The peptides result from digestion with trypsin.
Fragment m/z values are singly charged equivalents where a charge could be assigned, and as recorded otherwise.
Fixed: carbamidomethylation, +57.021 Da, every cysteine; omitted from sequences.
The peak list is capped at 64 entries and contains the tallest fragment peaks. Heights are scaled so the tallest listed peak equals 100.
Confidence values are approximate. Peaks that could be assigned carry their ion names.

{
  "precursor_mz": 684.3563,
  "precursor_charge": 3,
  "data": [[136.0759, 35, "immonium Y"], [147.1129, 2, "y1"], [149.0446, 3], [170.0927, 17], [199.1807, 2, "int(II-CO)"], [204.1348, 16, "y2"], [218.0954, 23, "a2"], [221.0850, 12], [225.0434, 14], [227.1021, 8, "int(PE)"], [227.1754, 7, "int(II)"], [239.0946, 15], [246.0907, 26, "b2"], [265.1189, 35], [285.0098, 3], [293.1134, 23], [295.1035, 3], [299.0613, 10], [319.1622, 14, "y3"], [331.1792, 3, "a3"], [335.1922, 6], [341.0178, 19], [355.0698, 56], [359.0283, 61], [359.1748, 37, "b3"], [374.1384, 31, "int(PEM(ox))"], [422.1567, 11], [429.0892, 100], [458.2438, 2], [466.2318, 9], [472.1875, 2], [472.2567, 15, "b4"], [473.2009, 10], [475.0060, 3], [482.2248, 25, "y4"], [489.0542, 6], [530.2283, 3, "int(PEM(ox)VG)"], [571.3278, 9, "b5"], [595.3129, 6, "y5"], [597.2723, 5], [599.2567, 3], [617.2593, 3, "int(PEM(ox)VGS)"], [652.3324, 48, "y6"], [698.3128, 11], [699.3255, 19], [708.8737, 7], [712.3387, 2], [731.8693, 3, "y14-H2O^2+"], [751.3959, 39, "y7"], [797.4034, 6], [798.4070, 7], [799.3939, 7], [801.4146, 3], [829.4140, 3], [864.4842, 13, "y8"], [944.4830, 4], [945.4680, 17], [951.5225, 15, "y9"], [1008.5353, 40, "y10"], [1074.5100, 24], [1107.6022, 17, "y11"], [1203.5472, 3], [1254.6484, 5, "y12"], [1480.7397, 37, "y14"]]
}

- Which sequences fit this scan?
  1. NMIIVPEM(ox)VGSIVGIYN(deam)GK (prob. 98%)

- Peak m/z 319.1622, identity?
  m/z 319.1622 is due to y3, that is, the last 3 residues (NGK), charge 1+.